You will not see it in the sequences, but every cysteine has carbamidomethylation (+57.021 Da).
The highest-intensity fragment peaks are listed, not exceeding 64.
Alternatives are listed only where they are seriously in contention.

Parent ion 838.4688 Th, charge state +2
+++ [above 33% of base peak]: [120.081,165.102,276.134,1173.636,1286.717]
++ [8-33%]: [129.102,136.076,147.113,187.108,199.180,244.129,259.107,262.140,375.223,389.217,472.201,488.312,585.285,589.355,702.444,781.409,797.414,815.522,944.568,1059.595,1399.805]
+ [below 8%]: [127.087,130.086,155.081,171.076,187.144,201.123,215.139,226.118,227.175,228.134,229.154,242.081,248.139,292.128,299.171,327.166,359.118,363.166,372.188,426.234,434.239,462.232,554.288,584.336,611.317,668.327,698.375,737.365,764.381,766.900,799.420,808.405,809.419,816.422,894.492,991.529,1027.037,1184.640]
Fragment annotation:
imm F: 120.081
y1-H2O: 129.102
y1-NH3: 130.086
y1: 147.113
internal IT-CO: 187.144
internal IL-CO: 199.180
internal IT: 215.139
internal IL: 227.175
internal LN: 228.134
y2-H2O: 244.129
a2: 248.139
b2-NH3: 259.107
y2: 262.140
b2: 276.134
internal NDE: 359.118
b3-NH3: 372.188
y3: 375.223
b3: 389.217
internal LNDE: 472.201
y4: 488.312
y5: 589.355
y6: 702.444
y7: 815.522
y8: 944.568
y9: 1059.595
y10: 1173.636
y11: 1286.717
y12: 1399.805
Candidate: FQILNDEIITILDK selected as M+1
Certainty: high
Close rivals: n/a
Modified residues: none
Bond coverage: 12 of 13
Organism: Homo sapiens

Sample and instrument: The sample was taken from Homo sapiens. Sample conditions: material: lung tissue; clinical group: adjacent non-malignant lung tissue; method: nanoLC-MS/MS, Q Exactive Plus, data-dependent, label-free. The digesting enzyme was trypsin. Precursors were fragmented using HCD.